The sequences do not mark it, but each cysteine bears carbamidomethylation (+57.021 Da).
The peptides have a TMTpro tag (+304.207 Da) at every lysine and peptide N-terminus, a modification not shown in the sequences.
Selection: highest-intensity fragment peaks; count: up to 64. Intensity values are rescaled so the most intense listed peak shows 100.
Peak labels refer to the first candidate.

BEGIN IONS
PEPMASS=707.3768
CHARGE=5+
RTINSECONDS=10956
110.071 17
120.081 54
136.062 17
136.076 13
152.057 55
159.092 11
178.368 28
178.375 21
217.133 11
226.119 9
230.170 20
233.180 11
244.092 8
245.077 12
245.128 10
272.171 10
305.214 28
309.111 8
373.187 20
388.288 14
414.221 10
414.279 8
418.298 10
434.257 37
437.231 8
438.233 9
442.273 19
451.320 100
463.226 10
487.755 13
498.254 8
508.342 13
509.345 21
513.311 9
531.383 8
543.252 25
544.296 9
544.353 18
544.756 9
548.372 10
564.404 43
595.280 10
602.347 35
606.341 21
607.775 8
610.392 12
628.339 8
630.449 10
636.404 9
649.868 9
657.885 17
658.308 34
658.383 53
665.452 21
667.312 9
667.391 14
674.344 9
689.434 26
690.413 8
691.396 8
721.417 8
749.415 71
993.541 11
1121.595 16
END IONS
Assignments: [(120.081, "immonium F"), (305.214, "intact tag"), (373.187, "int PFQ"), (434.257, "b(1)"), (451.320, "y(1)"), (564.404, "y(2)"), (602.347, "b(3)"), (665.452, "y(3)"), (721.417, "a(4)"), (749.415, "b(4)"), (993.541, "b(6)"), (1121.595, "b(7)")]
Leading candidate: EPAFPFQPGSITEVCITFDQADLTIK [90%]
Molecular formula: C149[13C]14H252N32[15N]4O48S
Calculated monoisotopic mass: 3531.8457 Da
Bond coverage: 8 of 25
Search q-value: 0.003
Species: Mus musculus
Precursor neutral mass: 3531.848 Da

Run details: Taxonomy: Mus musculus. The enzyme used for digestion was trypsin. Acquired on Orbitrap Fusion Lumos with HCD.